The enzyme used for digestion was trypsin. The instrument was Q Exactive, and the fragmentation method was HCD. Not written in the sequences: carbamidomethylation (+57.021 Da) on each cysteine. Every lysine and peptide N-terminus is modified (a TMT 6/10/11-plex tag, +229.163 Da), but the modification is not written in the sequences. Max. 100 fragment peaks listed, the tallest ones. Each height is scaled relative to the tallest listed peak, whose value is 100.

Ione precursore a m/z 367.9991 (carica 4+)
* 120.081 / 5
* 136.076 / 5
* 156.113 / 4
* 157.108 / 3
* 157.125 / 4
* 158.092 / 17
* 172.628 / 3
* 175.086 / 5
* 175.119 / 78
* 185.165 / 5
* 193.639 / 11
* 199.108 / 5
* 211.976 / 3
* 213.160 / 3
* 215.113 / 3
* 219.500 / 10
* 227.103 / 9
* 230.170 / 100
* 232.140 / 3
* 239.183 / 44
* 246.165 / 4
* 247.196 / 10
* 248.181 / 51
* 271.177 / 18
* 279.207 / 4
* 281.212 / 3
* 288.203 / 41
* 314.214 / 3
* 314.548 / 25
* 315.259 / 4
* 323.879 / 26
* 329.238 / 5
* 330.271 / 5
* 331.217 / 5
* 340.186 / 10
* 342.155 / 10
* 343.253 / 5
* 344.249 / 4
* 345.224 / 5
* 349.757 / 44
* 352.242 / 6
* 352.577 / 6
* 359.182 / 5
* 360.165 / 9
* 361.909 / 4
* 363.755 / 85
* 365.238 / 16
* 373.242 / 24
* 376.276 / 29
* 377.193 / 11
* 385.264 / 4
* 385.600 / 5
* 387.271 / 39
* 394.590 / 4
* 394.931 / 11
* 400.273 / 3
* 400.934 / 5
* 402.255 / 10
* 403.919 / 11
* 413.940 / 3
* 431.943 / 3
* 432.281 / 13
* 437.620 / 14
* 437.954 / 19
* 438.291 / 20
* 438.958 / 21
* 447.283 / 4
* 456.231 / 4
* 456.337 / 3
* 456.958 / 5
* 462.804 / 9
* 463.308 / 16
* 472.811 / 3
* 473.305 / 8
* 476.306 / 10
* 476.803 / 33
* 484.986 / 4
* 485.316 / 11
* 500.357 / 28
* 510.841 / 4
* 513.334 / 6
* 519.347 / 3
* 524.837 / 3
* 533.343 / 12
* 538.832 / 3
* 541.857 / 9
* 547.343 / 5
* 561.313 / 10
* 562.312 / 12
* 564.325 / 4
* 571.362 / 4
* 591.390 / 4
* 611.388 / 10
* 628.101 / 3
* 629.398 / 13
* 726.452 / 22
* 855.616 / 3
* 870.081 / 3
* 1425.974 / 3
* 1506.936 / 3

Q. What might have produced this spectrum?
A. RKPELVLR (prob. 0.99)

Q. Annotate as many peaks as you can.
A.
175.119 → y1 +R
288.203 → y2 +L
387.271 → y3 +V
500.357 → y4 +L
629.398 → y5 +E
726.452 → y6 +P
361.909 → y7+++ +K
193.639 → b1++ +R
485.316 → b4++ +KPE
323.879 → b4+++
541.857 → b5++ +L
591.390 → b6++ +V
157.108 → y1-H2O
158.092 → y1-NH3
271.177 → y2-NH3
611.388 → y5-H2O
363.755 → b2-NH3++
476.306 → b4-H2O++
476.803 → b4-NH3++
533.343 → b5-NH3++
340.186 → int(PEL)
230.170 → intact tag

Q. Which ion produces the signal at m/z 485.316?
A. For m/z 485.316, the assignment is b4++: the first 4 residues (RKPE), charge 2+.

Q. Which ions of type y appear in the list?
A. y1, y2, y3, y4, y5, y6 and y7.

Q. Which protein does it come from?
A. Cytochrome P450 4F2 (CYP4F2, P78329), residues 500 to 507; it is shared, with other genes numbering 1.

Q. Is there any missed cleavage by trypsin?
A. 1; cleavage was missed after R1.